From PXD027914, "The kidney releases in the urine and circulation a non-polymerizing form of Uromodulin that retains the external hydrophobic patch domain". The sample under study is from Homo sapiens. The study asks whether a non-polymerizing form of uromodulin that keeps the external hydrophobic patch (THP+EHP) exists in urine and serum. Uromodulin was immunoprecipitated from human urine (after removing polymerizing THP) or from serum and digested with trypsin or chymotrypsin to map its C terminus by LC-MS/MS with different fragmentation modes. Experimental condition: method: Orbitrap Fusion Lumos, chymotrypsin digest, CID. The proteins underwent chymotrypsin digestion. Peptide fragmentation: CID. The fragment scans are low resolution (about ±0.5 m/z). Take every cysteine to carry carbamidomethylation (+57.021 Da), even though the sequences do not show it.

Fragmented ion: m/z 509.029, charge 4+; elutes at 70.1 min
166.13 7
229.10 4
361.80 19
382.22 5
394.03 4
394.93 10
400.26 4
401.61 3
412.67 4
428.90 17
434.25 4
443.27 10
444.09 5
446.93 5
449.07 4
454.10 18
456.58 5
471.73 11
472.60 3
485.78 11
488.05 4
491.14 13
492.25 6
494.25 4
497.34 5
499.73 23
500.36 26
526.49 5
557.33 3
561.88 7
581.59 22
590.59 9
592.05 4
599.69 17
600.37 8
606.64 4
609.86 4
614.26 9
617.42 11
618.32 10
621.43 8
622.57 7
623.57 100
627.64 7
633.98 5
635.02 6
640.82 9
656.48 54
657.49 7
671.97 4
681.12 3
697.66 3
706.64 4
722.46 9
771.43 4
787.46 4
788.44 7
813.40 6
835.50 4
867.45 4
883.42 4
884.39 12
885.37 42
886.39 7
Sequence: IGEKLDEREAGITEKVVF
Estimated probability: 0.99
Elemental formula: C90H149N23O30 | Monoisotopic mass: 2032.0841 Da | Explained intensity: 43% | Cleavages seen: 7 of 17 | Protein: Triosephosphate isomerase (TPI1, P60174) | Position in protein: 128-145 | Order taken from the database: G2-G11, K15-V16
Annotation: 166.13 is y_1; 621.43 is y_5; 722.46 is y_6; 361.80 is y_6++; 640.82 is y_17+++; 599.69 is b_11++; 771.43 is b_14++; 885.37 is b_16++; 590.59 is b_16+++; 623.57 is b_17+++; 471.73 is b_13+++ or b_8++; 656.48 is b_6 or b_12++